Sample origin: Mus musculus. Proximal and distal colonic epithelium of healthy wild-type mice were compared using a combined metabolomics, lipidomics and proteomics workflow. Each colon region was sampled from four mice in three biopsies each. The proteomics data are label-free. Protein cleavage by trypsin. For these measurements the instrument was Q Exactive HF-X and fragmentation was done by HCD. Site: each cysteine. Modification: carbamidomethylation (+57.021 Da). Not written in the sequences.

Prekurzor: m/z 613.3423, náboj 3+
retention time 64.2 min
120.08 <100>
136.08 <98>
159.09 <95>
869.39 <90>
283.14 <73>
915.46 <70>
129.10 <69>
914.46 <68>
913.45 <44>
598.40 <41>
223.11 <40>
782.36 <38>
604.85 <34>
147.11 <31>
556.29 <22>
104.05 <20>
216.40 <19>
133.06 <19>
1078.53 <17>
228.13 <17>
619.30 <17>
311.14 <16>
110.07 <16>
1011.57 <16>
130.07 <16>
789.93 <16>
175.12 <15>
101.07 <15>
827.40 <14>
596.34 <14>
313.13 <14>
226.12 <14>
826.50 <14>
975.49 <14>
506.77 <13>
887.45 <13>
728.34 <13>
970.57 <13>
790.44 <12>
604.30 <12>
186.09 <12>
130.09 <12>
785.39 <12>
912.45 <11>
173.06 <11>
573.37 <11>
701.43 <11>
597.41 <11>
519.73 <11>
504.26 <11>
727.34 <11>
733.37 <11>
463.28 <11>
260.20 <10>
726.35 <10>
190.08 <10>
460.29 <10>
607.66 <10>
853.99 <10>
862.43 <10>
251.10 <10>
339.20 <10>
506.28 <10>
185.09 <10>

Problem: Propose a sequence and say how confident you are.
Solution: MKRPWQGQVEPQLLK
Confidence in the match: 99%

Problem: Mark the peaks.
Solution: 147.11 -> y1 +K, 260.20 -> y2 +L, 598.40 -> y5 +PQL, 826.50 -> y7 +VE, 1011.57 -> y9 +GQ, 853.99 -> y14^2, 506.77 -> b8^2, 556.29 -> b9^2 +V, 733.37 -> b12^2 +EPQ, 789.93 -> b13^2 +L, 129.10 -> y1-H2O, 130.09 -> y1-NH3, 607.66 -> precursor-NH3^3, 339.20 -> int(PQL), 101.07 -> immonium Q, 104.05 -> immonium M, 159.09 -> immonium W

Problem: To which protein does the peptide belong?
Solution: Galactose-1-phosphate uridylyltransferase (Galt, Q03249), residues 49 to 63.